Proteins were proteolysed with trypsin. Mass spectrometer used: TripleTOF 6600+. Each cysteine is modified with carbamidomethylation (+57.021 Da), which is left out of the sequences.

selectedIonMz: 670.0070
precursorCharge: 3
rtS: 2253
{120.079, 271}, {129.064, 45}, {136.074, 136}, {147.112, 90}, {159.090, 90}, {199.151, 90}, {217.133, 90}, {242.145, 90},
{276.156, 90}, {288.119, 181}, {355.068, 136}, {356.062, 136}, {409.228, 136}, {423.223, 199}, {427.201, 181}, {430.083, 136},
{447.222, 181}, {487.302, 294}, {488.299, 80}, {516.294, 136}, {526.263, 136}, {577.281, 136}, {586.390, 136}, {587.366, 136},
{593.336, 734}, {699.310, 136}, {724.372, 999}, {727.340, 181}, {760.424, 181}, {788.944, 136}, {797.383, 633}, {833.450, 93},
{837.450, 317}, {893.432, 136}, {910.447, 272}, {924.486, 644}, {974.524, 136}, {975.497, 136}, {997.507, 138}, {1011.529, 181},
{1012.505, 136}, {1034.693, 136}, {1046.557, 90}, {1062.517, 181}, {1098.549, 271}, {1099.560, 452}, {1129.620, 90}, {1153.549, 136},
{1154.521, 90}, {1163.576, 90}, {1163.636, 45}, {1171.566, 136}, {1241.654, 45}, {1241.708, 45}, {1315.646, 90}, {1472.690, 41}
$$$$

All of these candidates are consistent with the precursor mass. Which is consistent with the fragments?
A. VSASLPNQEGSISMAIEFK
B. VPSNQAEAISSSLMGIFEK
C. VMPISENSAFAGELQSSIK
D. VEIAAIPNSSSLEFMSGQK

The peptide is VPSNQAEAISSSLMGIFEK (B). How many b and y ions match? 4 for A, 15 for B, 1 for C and 1 for D.

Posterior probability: 99%
Peak identities:
120.079: imm. F
147.112: y1
276.156: y2
423.223: y3
447.222: int(GIFE)
526.263: b5
593.336: y5
724.372: y6
797.383: b8
837.450: y7
893.432: b9-NH3
910.447: b9
924.486: y8
997.507: b10
1011.529: y9
1098.549: y10
1153.549: b12-H2O
1154.521: b12-NH3
1171.566: b12
1472.690: b15